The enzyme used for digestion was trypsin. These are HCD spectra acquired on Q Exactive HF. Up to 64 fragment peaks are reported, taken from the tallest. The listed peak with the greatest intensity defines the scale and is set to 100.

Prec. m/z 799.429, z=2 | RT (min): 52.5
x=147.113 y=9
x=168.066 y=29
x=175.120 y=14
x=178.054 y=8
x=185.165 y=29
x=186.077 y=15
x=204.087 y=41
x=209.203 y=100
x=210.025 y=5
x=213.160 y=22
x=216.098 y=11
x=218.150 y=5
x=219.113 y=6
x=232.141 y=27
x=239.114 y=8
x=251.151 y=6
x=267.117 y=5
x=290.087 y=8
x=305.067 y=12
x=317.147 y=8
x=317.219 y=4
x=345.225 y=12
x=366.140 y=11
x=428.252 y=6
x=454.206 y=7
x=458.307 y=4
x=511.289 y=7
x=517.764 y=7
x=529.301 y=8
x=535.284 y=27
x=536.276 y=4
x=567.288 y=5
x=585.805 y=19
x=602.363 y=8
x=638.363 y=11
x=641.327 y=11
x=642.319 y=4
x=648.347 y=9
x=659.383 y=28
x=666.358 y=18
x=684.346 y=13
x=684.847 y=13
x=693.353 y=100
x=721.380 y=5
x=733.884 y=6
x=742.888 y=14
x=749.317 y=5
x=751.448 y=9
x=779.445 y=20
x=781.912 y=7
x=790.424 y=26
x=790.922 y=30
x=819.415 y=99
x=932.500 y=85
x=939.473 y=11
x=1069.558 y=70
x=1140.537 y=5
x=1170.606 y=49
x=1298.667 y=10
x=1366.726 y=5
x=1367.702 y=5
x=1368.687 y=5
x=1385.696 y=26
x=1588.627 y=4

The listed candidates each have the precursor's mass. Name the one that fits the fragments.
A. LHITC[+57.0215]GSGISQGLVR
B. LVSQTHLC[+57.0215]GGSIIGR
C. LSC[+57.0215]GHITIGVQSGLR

B, i.e. LVSQTHLC[+57.0215]GGSIIGR.

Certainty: 99%
Fragment ions: y13++ at 693.353, y8 at 819.415, y9 at 932.500, y10 at 1069.558, y11 at 1170.606, prec-NH3++ at 790.922, a2 at 185.165, y7 at 659.383, y10++ at 535.284, y2 at 232.141, prec-H2O++ at 790.424, y13 at 1385.696, b2 at 213.160, b7 at 779.445, y11++ at 585.805, b6 at 666.358, y14++ at 742.888, y1 at 175.120, y13-H2O++ isotope at 684.847, y13-H2O++ at 684.346, y3 at 345.225, b8 at 939.473, internal-SQ at 216.098, a6 at 638.363, y12-NH3++ at 641.327, y12 at 1298.667, a7 at 751.448, b6-H2O at 648.347, internal-SQT at 317.147, b5 at 529.301, internal-TH at 239.114, y6 at 602.363, b5-H2O at 511.289, internal-SQTH at 454.206, internal-HL at 251.151, y14-H2O++ at 733.884, b4 at 428.252, b13 at 1366.726, y4 at 458.307